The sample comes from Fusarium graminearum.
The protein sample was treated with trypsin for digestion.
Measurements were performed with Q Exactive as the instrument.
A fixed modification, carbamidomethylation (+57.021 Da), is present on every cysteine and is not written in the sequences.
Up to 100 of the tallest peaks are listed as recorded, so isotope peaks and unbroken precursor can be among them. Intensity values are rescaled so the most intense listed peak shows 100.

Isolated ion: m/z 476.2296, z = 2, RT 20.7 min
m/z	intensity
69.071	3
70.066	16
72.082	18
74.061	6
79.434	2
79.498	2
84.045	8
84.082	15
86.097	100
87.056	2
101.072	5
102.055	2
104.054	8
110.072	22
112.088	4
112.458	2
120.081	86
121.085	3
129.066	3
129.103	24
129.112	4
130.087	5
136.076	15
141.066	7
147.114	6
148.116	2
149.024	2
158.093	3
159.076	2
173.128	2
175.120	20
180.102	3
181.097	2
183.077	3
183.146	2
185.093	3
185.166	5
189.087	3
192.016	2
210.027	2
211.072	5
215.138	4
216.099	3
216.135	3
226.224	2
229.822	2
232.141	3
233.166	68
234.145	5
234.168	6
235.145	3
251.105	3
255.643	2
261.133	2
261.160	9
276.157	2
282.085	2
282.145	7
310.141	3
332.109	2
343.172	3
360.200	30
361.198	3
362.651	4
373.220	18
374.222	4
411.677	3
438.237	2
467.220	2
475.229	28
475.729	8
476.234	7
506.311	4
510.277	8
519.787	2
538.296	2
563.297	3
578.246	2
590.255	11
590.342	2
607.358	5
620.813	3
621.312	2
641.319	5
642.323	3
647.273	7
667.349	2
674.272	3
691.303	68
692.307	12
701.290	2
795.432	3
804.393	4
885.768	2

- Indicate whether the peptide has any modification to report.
  None to report.

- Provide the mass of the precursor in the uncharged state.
  The expression (m/z − 1.00728) × 2 evaluates to 950.445 Da.

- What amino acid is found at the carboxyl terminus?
  Arginine (R).

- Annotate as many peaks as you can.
  175.120: y1 +R, 232.141: y2 +G, 360.200: y3 +Q, 590.255: y5 +DD, 691.303: y6 +T, 804.393: y7 +I, 261.160: b2 +FI, 158.093: y1-NH3, 343.172: y3-NH3, 674.272: y6-NH3, 233.166: a2, 476.234: precursor^2+, 215.138: int IT, 332.109: int TDD, 74.061: imm(T), 84.045: imm(Q-NH3), 86.097: imm(L/I), 101.072: imm(Q), 112.088: imm(R-NH3), 120.081: imm(F), 129.112: imm(R), 121.085: imm(F) 13C, 234.168: a2 13C, 692.307: y6 13C

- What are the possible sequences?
  1) FITDDQGR - 99%

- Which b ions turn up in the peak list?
  b2.

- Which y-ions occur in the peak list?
  y1, y2, y3, y5, y6 and y7.

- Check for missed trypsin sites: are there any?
  Count: 0.

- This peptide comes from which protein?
  Catechol dioxygenase (FUG_LOCUS145212, A0A2H3GAL0, Gibberella zeae), residues 196 to 203.